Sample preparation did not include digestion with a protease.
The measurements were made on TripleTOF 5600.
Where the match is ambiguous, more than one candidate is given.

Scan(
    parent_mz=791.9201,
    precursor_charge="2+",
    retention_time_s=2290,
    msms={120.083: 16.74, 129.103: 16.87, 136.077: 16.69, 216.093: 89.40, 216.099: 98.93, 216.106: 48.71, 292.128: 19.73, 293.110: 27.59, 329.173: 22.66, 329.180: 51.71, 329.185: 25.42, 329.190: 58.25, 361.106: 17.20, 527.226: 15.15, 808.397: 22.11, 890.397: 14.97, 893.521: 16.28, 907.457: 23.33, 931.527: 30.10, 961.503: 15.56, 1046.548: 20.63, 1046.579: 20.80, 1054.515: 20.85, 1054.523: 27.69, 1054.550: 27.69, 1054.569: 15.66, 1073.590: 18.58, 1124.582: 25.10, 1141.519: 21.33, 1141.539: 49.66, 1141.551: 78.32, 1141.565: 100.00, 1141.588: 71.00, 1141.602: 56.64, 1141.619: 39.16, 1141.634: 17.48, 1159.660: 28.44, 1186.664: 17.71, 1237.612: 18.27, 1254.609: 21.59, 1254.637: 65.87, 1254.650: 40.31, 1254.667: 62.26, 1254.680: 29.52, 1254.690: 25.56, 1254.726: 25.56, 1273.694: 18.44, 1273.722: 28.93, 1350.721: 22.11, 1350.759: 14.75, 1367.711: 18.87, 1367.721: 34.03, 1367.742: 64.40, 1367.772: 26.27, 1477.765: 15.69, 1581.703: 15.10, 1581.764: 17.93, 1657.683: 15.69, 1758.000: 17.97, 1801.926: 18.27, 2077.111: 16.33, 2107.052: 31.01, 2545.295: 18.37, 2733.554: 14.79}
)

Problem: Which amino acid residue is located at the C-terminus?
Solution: Y = tyrosine.

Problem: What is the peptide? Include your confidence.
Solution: SQLLSFVRDLNQY
Probability: 0.99

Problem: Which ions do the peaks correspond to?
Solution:
808.397	y6
907.457	y7 +V
1054.523	y8 +F
1141.565	y9 +S
1254.650	y10 +L
1367.742	y11 +L
216.099	b2 +SQ
329.180	b3 +L
931.527	b8
1046.548	b9 +D
1159.660	b10 +L
1273.694	b11 +N
292.128	y2-H2O
293.110	y2-NH3
1124.582	y9-NH3
1237.612	y10-NH3
1350.721	y11-NH3
1477.765	y12-H2O
1141.634	b10-H2O
120.083	F immonium
136.077	Y immonium

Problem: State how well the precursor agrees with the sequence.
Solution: Calculation gives m/z 791.9148, hence an error of +6.7 ppm.

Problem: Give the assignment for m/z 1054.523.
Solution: What appears at m/z 1054.523 is y8, namely the last 8 residues (FVRDLNQY), charge 1+.